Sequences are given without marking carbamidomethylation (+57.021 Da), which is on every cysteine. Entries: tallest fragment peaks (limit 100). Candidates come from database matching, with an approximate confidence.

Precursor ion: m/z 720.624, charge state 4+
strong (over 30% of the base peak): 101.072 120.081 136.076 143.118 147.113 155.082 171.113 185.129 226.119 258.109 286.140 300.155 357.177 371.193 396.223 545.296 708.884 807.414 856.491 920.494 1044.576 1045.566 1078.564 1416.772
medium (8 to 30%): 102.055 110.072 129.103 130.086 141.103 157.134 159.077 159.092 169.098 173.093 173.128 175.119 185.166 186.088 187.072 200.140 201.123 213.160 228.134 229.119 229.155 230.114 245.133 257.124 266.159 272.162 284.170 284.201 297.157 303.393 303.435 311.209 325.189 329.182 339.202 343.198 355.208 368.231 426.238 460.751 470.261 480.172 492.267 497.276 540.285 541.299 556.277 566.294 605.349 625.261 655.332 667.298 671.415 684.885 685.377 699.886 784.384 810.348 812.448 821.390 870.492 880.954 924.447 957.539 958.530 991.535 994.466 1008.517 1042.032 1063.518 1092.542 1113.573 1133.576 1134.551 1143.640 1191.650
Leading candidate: VADALANAAGH[Oxidation]LDDLPGALSALSDLHAHK 0.65
Measured neutral mass: 2878.467 Da
Peak assignments:
  110.072 imm(H)
  129.103 y1-18
  130.086 y1-17
  143.118 a2
  147.113 y1
  171.113 b2
  226.119 internal-PGA
  257.124 internal-ANA
  258.109 internal-ADA
  266.159 y2-18
  272.162 internal-ALS
  284.170 y2
  286.140 b3
  300.155 internal-DAL
  329.182 a4
  339.202 internal-LPGA
  343.198 internal-ALSA
  355.208 y3
  357.177 b4
  371.193 internal-ADAL
  460.751 y8(2+)
  470.261 b5
  492.267 y4
  541.299 b6
  605.349 y5
  667.298 b14-17(2+)
  708.884 y14(2+)
  807.414 y7
  920.494 y8
  991.535 y9
  1042.032 y20(2+)
  1078.564 y10
  1191.650 y11
  1416.772 y14

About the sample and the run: Species in the dataset: Homo sapiens and Mus musculus. Protein cleavage by trypsin. Fragment ions were generated by HCD.